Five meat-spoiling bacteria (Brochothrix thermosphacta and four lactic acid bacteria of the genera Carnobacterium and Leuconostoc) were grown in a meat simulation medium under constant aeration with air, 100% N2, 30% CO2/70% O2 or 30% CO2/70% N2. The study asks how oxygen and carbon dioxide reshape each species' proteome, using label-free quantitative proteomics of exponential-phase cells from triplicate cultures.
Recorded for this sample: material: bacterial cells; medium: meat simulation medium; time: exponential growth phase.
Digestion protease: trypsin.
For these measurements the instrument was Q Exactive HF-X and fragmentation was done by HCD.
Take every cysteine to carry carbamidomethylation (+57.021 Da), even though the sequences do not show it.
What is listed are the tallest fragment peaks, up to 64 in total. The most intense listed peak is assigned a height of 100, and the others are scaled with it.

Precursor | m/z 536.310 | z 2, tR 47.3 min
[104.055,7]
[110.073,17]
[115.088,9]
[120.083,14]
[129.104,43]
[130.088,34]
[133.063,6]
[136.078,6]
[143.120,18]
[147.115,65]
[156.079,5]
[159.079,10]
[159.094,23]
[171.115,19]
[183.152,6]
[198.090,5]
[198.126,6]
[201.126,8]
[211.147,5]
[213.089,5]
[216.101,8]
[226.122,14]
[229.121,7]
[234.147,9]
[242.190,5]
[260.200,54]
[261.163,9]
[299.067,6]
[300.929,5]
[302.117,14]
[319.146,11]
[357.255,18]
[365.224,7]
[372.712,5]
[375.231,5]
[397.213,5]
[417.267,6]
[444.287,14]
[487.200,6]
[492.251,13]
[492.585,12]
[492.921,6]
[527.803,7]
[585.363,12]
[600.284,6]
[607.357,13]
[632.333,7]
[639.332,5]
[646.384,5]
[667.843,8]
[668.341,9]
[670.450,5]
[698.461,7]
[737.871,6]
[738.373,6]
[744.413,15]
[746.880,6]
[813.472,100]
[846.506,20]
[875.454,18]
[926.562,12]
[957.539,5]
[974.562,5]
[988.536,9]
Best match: PQSLGELLSK, 0.99
Mods: none; Theoretical neutral mass: 1070.5972 Da; Protein match: MarR family transcriptional regulator (RAK27_07735, A0AAW9JPI0); Observed mass: 1070.605 Da; Order taken from the database: S3-L4, G5-L8
Ions assigned:
129.10 y1-H2O
130.09 y1-NH3
147.12 y1
198.13 a2
226.12 b2
234.15 y2
527.80 precursor-NH3 2+
646.38 y6
846.51 y8
957.54 y9-NH3
974.56 y9